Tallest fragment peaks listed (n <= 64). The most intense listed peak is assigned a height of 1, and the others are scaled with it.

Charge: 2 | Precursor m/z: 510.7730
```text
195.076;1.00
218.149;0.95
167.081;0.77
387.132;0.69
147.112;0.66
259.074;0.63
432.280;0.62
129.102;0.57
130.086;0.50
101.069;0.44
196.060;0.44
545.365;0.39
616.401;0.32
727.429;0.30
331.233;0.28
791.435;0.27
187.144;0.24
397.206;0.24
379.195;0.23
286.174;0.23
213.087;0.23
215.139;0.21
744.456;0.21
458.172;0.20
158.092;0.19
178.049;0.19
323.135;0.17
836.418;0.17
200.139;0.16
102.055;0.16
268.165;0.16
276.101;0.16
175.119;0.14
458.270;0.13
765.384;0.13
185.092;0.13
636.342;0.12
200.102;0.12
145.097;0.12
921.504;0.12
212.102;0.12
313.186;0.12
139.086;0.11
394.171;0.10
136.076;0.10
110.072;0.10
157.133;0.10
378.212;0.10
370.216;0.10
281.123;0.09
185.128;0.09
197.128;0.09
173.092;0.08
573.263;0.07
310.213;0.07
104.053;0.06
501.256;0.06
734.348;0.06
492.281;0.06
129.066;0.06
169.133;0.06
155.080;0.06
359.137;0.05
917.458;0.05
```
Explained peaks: 147.112 (y1) | 218.149 (y2) | 331.233 (y3) | 432.280 (y4) | 545.365 (y5) | 616.401 (y6) | 744.456 (y7) | 129.102 (y1-H2O) | 130.086 (y1-NH3) | 200.139 (y2-H2O) | 727.429 (y7-NH3) | 213.087 (b2-CH4SO) | 259.074 (b2-H2O) | 387.132 (b3-H2O) | 458.172 (b4-H2O) | 102.055 (a1) | 157.133 (int. AI-CO) | 185.128 (int. AI) | 187.144 (int. IT-CO) | 197.128 (int. IT-H2O) | 200.102 (int. QA) | 215.139 (int. IT) | 268.165 (int. AIT-H2O) | 276.101 (int. M[Oxidation]Q) | 286.174 (int. AIT) | 313.186 (int. QAI) | 101.069 (imm Q) | 104.053 (imm M)
Ranked matches:
- EM[Oxidation]QAITIAK	confident, 99%
Molecular formula: C43H77N11O15S
Theoretical neutral mass: 1019.5321 Da
Precursor mass error: -0.7 ppm
Stretches of unproven order: E1-M2

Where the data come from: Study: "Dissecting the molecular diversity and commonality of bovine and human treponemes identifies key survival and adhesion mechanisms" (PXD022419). Conditions of this sample: material: cell pellet. Protease: trypsin. Instrument used: Q Exactive.